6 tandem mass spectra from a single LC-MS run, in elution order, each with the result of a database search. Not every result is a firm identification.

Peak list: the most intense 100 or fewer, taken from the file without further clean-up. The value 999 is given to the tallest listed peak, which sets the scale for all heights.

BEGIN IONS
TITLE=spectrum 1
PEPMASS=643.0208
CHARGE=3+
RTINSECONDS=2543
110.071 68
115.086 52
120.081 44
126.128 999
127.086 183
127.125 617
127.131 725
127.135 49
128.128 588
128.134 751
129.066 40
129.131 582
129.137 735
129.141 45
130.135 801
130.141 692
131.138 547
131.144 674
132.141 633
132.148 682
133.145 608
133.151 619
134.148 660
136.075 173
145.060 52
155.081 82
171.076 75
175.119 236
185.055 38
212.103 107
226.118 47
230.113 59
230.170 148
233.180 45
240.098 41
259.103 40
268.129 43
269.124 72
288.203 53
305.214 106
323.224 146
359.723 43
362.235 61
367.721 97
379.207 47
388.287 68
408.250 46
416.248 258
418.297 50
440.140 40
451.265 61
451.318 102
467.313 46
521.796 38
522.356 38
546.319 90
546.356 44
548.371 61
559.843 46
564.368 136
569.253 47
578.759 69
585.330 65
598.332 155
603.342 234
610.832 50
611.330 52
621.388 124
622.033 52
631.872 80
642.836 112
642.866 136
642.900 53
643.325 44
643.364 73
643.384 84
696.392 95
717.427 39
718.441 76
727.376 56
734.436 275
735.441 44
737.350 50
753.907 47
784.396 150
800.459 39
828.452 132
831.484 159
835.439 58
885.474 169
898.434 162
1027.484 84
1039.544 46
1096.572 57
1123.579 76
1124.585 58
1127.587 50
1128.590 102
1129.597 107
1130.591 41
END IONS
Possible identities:
1) (+304.21)-GPSGPQGPGGPP(+15.99)GP(+15.99)K(+304.21) - moderate, 75%
2) other - very low, 25%
Fragment assignments:
  451.318 y1
  564.368 y2
  621.388 y3
  734.436 y4
  367.721 y4++
  831.484 y5
  416.248 y5++
  521.796 y8++
  362.235 b1
  546.319 b3
  603.342 b4
  828.452 b6
  885.474 b7
  1039.544 b9
  1096.572 b10
  546.356 y2-H2O
  585.330 b4-H2O
  800.459 a6
  212.103 internal-GPG
  268.129 internal-GPP(+15.99)
  269.124 internal-GPGG
  305.214 whole tag
  126.128 reporter ion
  127.125 reporter ion
  127.131 reporter ion
  127.135 reporter ion
  128.128 reporter ion
  128.134 reporter ion
  129.131 reporter ion
  129.137 reporter ion
  129.141 reporter ion
  130.135 reporter ion
  130.141 reporter ion
  131.138 reporter ion
  131.144 reporter ion
  132.141 reporter ion
  132.148 reporter ion
  133.145 reporter ion
  133.151 reporter ion
  134.148 reporter ion
  735.441 y4 isotope

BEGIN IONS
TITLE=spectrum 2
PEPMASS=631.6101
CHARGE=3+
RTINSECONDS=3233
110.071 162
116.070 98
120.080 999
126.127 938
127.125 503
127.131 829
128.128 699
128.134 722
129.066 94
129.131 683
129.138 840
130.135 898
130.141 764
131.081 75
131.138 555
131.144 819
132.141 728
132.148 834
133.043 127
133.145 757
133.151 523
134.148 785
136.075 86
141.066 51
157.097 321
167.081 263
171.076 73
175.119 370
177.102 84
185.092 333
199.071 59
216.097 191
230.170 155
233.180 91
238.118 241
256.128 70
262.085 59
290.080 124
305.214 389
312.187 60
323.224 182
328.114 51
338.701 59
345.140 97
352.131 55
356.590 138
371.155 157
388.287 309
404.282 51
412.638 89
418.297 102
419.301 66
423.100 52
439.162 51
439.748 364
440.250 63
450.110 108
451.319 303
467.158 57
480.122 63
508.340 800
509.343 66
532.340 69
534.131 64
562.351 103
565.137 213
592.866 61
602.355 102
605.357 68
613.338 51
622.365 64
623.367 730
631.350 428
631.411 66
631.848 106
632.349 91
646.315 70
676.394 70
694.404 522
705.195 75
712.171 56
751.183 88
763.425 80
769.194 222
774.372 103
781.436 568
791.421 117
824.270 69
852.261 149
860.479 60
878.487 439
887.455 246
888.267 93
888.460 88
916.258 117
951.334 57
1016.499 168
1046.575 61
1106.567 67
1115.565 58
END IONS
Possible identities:
1) C(+57.02)EC(+57.02)DM(+15.99)GFVPSADGK(+304.21) - very high, 99%
Backbone bonds with an ion: 12 of 13 | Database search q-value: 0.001
Fragment assignments:
  451.319 y1
  508.340 y2
  623.367 y3
  312.187 y3++
  694.404 y4
  781.436 y5
  878.487 y6
  439.748 y6++
  290.080 b2
  450.110 b3
  565.137 b4
  712.171 b5
  769.194 b6
  916.258 b7
  605.357 y3-H2O
  676.394 y4-H2O
  338.701 y4-H2O++
  763.425 y5-H2O
  860.479 y6-H2O
  705.195 b6-CH4SO
  751.183 b6-H2O
  852.261 b7-CH4SO
  951.334 b8-CH4SO
  262.085 a2
  888.267 a7
  157.097 internal-PS-CO
  167.081 internal-PS-H2O
  185.092 internal-PS
  238.118 internal-PSA-H2O
  256.128 internal-PSA
  352.131 internal-M(+15.99)GF
  371.155 internal-PSAD
  423.100 internal-C(+57.02)DM(+15.99)
  467.158 internal-DM(+15.99)GF
  480.122 internal-C(+57.02)DM(+15.99)G
  120.080 imm(F)
  133.043 imm(C(cam))
  305.214 whole tag
  126.127 reporter ion
  127.125 reporter ion
  127.131 reporter ion
  128.128 reporter ion
  128.134 reporter ion
  129.131 reporter ion
  129.138 reporter ion
  130.135 reporter ion
  130.141 reporter ion
  131.138 reporter ion
  131.144 reporter ion
  132.141 reporter ion
  132.148 reporter ion
  133.145 reporter ion
  133.151 reporter ion
  134.148 reporter ion
  440.250 y6++ isotope
  509.343 y2 isotope

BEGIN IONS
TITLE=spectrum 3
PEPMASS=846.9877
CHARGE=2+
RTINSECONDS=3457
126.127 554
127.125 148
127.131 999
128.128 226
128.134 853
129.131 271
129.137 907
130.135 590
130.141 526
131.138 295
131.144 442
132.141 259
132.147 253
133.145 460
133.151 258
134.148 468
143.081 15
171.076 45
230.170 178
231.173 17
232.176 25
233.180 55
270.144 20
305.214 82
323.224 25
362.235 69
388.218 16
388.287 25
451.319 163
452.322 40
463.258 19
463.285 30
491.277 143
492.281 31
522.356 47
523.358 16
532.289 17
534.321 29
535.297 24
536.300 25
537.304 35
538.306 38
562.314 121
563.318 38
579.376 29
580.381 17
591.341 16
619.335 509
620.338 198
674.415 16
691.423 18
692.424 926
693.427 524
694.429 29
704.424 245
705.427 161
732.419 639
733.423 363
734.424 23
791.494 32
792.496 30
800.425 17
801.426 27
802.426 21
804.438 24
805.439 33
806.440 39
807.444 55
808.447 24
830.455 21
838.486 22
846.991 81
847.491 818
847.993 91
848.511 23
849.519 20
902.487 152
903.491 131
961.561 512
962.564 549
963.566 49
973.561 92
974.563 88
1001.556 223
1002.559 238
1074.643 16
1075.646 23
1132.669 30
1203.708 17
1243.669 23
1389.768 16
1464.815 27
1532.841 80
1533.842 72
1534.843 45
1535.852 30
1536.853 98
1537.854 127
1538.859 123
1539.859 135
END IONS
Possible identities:
1) (+304.21)-GEAGIP(+15.99)GVP(+15.99)GAK(+304.21) - moderate, 75%
2) other - very low, 25%
Fragment assignments:
  451.319 y1
  522.356 y2
  579.376 y3
  692.424 y4
  791.494 y5
  961.561 y7
  1074.643 y8
  362.235 b1
  491.277 b2
  562.314 b3
  619.335 b4
  732.419 b5
  902.487 b7
  1001.556 b8
  674.415 y4-H2O
  463.285 a2
  534.321 a3
  591.341 a4
  704.424 a5
  973.561 a8
  846.991 parent++
  143.081 internal-P(+15.99)G-CO
  171.076 internal-P(+15.99)G
  270.144 internal-P(+15.99)GV
  305.214 whole tag
  126.127 reporter ion
  127.125 reporter ion
  127.131 reporter ion
  128.128 reporter ion
  128.134 reporter ion
  129.131 reporter ion
  129.137 reporter ion
  130.135 reporter ion
  130.141 reporter ion
  131.138 reporter ion
  131.144 reporter ion
  132.141 reporter ion
  132.147 reporter ion
  133.145 reporter ion
  133.151 reporter ion
  134.148 reporter ion
  452.322 y1 isotope
  492.281 b2 isotope
  523.358 y2 isotope
  563.318 b3 isotope
  580.381 y3 isotope
  620.338 b4 isotope
  693.427 y4 isotope
  694.429 y4 2nd isotope
  705.427 a5 isotope
  733.423 b5 isotope
  734.424 b5 2nd isotope
  792.496 y5 isotope
  903.491 b7 isotope
  962.564 y7 isotope
  963.566 y7 2nd isotope
  974.563 a8 isotope
  1002.559 b8 isotope

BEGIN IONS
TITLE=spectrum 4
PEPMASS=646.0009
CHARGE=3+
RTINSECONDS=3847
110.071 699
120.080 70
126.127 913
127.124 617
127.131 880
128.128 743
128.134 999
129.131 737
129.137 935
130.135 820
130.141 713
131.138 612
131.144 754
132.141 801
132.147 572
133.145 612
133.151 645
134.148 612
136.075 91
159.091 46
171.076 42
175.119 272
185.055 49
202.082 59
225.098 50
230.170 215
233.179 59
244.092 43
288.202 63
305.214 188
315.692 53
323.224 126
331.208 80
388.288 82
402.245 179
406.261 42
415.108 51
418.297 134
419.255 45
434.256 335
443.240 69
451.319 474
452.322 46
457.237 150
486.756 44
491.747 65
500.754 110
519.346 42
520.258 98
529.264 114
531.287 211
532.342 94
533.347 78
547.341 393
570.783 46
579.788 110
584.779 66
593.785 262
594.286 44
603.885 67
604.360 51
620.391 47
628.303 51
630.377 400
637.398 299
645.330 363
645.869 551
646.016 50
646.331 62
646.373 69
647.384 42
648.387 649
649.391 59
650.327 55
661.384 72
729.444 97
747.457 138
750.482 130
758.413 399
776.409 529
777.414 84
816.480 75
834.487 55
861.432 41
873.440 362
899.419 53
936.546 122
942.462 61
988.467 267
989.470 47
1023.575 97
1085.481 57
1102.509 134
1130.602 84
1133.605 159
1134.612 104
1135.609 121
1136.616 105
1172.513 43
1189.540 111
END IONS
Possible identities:
1) (+304.21)-ELTVSNN(+0.98)DINEAGVR - very high, 98%
Backbone bonds with an ion: 12 of 14 | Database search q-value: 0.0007
Fragment assignments:
  175.119 y1
  331.208 y3
  402.245 y4
  531.287 y5
  758.413 y7
  873.440 y8
  988.467 y9
  1102.509 y10
  1189.540 y11
  434.256 b1
  547.341 b2
  648.387 b3
  747.457 b4
  834.487 b5
  628.303 y6-NH3
  1085.481 y10-NH3
  1172.513 y11-NH3
  630.377 b3-H2O
  729.444 b4-H2O
  816.480 b5-H2O
  406.261 a1
  519.346 a2
  620.391 a3
  305.214 whole tag
  126.127 reporter ion
  127.124 reporter ion
  127.131 reporter ion
  128.128 reporter ion
  128.134 reporter ion
  129.131 reporter ion
  129.137 reporter ion
  130.135 reporter ion
  130.141 reporter ion
  131.138 reporter ion
  131.144 reporter ion
  132.141 reporter ion
  132.147 reporter ion
  133.145 reporter ion
  133.151 reporter ion
  134.148 reporter ion
  649.391 b3 isotope
  989.470 y9 isotope

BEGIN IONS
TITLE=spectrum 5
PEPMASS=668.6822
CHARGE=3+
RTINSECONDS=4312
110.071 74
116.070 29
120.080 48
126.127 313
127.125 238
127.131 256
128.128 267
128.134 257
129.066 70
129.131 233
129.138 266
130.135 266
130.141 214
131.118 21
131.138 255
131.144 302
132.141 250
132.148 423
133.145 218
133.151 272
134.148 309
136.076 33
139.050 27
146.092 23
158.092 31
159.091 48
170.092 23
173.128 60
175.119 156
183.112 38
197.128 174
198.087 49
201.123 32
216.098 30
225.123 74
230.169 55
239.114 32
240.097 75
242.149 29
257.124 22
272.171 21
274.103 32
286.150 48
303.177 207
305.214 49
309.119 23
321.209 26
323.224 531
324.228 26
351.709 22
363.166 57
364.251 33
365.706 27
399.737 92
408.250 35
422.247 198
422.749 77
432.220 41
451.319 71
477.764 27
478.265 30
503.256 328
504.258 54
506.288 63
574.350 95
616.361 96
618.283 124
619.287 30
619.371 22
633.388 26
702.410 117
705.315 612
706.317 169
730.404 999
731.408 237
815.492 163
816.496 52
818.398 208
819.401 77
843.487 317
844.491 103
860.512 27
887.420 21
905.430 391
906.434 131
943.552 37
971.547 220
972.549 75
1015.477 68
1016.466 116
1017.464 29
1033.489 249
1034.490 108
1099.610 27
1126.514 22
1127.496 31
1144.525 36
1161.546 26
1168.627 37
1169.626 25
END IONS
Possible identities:
1) (+304.21)-QISN(-17.03)LQQSISDAEQR - low, 50%
2) (+304.21)-Q(-17.03)ISNLQQSISDAEQR - very low, 25%
3) other - very low, 25%
Fragment assignments for the first candidate:
  175.119 y1
  303.177 y2
  432.220 y3
  503.256 y4
  618.283 y5
  705.315 y6
  818.398 y7
  905.430 y8
  1033.489 y9
  1161.546 y10
  633.388 b3
  730.404 b4
  843.487 b5
  971.547 b6
  1099.610 b7
  158.092 y1-NH3
  286.150 y2-NH3
  887.420 y8-H2O
  1015.477 y9-H2O
  1016.466 y9-NH3
  1144.525 y10-NH3
  616.361 b3-NH3
  1168.627 b8-H2O
  702.410 a4
  815.492 a5
  943.552 a6
  173.128 internal-IS-CO
  183.112 internal-IS-H2O
  198.087 internal-QS-H2O
  201.123 internal-IS
  216.098 internal-QS
  242.149 internal-LQ
  257.124 internal-QQ
  274.103 internal-SDA
  305.214 whole tag
  126.127 reporter ion
  127.125 reporter ion
  127.131 reporter ion
  128.128 reporter ion
  128.134 reporter ion
  129.131 reporter ion
  129.138 reporter ion
  130.135 reporter ion
  130.141 reporter ion
  131.138 reporter ion
  131.144 reporter ion
  132.141 reporter ion
  132.148 reporter ion
  133.145 reporter ion
  133.151 reporter ion
  134.148 reporter ion
  504.258 y4 isotope
  619.287 y5 isotope
  706.317 y6 isotope
  731.408 b4 isotope
  816.496 a5 isotope
  819.401 y7 isotope
  844.491 b5 isotope
  906.434 y8 isotope
  972.549 b6 isotope
  1017.464 y9-NH3 isotope
  1034.490 y9 isotope
  1169.626 b8-H2O isotope

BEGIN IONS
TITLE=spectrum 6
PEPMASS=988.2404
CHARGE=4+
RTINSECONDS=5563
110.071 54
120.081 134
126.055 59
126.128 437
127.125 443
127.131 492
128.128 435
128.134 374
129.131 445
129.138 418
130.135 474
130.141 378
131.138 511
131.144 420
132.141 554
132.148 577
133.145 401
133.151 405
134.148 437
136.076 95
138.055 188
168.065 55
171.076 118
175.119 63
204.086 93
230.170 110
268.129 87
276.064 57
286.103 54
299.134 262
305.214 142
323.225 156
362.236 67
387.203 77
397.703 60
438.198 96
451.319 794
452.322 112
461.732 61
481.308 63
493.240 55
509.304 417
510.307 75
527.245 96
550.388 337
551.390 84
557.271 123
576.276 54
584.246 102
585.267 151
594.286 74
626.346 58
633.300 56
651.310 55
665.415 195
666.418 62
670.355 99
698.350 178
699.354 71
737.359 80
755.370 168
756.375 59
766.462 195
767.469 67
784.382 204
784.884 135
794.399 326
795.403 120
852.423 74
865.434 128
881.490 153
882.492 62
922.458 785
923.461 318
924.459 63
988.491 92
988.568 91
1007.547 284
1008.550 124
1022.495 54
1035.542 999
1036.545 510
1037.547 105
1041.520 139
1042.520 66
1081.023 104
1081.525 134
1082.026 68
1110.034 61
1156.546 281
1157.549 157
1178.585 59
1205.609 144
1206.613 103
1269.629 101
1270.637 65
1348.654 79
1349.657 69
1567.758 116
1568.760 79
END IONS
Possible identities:
1) (+304.21)-GFP(+15.99)GDAGLP(+15.99)GPP(+15.99)GFLGPP(+15.99)GPAGTP(+15.99)GQIDC(+57.02)DTDVK(+304.21) - low, 60%
2) other - low, 40%
Fragment assignments:
  451.319 y1
  550.388 y2
  665.415 y3
  766.462 y4
  881.490 y5
  1041.520 y6
  1156.546 y7
  1269.629 y8
  1567.758 y11
  784.382 y11++
  1081.023 y18++
  362.236 b1
  509.304 b2
  794.399 b5
  865.434 b6
  922.458 b7
  1035.542 b8
  1205.609 b10
  481.308 a2
  1007.547 a8
  171.076 internal-P(+15.99)G
  268.129 internal-P(+15.99)GP
  276.064 internal-DC(+57.02)
  286.103 internal-P(+15.99)GD
  299.134 internal-P(+15.99)GQ
  438.198 internal-P(+15.99)GPP(+15.99)G
  493.240 internal-PP(+15.99)GPAG
  527.245 internal-P(+15.99)GQID
  585.267 internal-P(+15.99)GPP(+15.99)GF
  120.081 imm(F)
  305.214 whole tag
  126.128 reporter ion
  127.125 reporter ion
  127.131 reporter ion
  128.128 reporter ion
  128.134 reporter ion
  129.131 reporter ion
  129.138 reporter ion
  130.135 reporter ion
  130.141 reporter ion
  131.138 reporter ion
  131.144 reporter ion
  132.141 reporter ion
  132.148 reporter ion
  133.145 reporter ion
  133.151 reporter ion
  134.148 reporter ion
  452.322 y1 isotope
  510.307 b2 isotope
  551.390 y2 isotope
  666.418 y3 isotope
  767.469 y4 isotope
  784.884 y11++ isotope
  795.403 b5 isotope
  882.492 y5 isotope
  923.461 b7 isotope
  924.459 b7 2nd isotope
  1008.550 a8 isotope
  1036.545 b8 isotope
  1037.547 b8 2nd isotope
  1042.520 y6 isotope
  1081.525 y18++ isotope
  1082.026 y18++ 2nd isotope
  1157.549 y7 isotope
  1206.613 b10 isotope
  1270.637 y8 isotope
  1568.760 y11 isotope

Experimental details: Source organism: Homo sapiens. Enzymatic digestion was performed using trypsin. Mass spectrometer: Orbitrap Exploris 480. Fragmentation method: HCD.